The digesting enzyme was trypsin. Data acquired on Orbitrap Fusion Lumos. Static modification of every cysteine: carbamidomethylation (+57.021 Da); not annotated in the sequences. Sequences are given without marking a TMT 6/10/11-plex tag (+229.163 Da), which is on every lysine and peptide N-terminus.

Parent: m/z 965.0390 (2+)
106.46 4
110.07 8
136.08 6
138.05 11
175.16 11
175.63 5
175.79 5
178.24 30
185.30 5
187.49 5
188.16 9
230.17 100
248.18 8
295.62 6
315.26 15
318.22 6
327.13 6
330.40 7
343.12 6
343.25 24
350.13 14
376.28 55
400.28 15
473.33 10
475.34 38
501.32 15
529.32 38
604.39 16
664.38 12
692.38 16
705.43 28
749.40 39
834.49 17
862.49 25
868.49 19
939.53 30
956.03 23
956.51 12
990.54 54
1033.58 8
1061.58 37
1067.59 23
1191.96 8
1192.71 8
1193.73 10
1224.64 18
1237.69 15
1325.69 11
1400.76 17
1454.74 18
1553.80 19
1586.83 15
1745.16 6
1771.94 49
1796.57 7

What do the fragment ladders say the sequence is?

Precursor (2+) at m/z 965.0390: neutral mass 1928.063 Da.

The y ladder begins at 19.018 (water plus a proton) and is read from the C-terminus:
y1 376.28: +357.26 = K(+229.16)
y2 475.34: +99.06 = V
y3 604.39: +129.05 = E
y4 705.43: +101.04 = T
y5 868.49: +163.06 = Y
y6 939.53: +71.04 = A
y7 1067.59: +128.06 = Q
y9 1237.69: +170.10 = a gap that may be A + V, or G + L/I (this step gives no order)
y10 1400.76: +163.07 = Y
y ion 1586.83: +186.07 = a gap that may be W, or A + D, or E + G (this step gives no order)
The gap from the last y ion to the whole peptide (MH+) is 342.24, which corresponds to L/I with the terminal +229.16

Here is the b series, read from the N-terminus and starting from a proton (1.007):
b1 343.25: +342.24 = L/I with the terminal +229.16
b2 400.28: +57.03 = G
b3 529.32: +129.04 = E
b4 692.38: +163.06 = Y
b5 749.40: +57.02 = G
b6 862.49: +113.09 = L/I
b7 990.54: +128.05 = Q
b8 1061.58: +71.04 = A
b9 1224.64: +163.06 = Y
b10 1325.69: +101.05 = T
b11 1454.74: +129.05 = E
b12 1553.80: +99.06 = V
Taking water and the last b ion from MH+ leaves 357.26 = K(+229.16)

With a calculated mass of 1928.066 Da, LGEYGLQAYTEVK is the matched peptide. Note that the steps do not separate L from I.

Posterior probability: 99%
Marked peaks: 376.28 is y1; 475.34 is y2; 604.39 is y3; 705.43 is y4; 868.49 is y5; 939.53 is y6; 1067.59 is y7; 1237.69 is y9; 1400.76 is y10; 1586.83 is y12; 343.25 is b1; 400.28 is b2; 529.32 is b3; 692.38 is b4; 749.40 is b5; 862.49 is b6; 990.54 is b7; 1061.58 is b8; 1224.64 is b9; 1325.69 is b10; 1454.74 is b11; 1553.80 is b12; 315.26 is a1; 501.32 is a3; 664.38 is a4; 834.49 is a6; 1033.58 is a8; 956.03 is parent-H2O++; 350.13 is internal-GEY; 136.08 is Y immonium; 230.17 is tag ion